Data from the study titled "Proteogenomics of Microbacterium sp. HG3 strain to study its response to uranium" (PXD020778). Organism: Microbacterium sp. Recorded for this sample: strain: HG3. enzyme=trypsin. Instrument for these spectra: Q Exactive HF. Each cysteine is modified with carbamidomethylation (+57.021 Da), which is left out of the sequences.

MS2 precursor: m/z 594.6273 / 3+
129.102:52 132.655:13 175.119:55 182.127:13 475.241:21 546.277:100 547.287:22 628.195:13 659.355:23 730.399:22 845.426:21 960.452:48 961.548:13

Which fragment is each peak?
m/z 546.277: y4
m/z 175.119: y1
m/z 960.452: y8
m/z 659.355: y5
m/z 730.399: y6
m/z 475.241: y3
m/z 845.426: y7

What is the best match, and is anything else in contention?
1. KDDRGHLDDAIAHYR: almost certain

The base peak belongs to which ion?
You are looking at y4 at m/z 546.277, which corresponds to the last 4 residues (AHYR), charge 1+.

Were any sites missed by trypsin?
It contains 2, located after K1 and R4.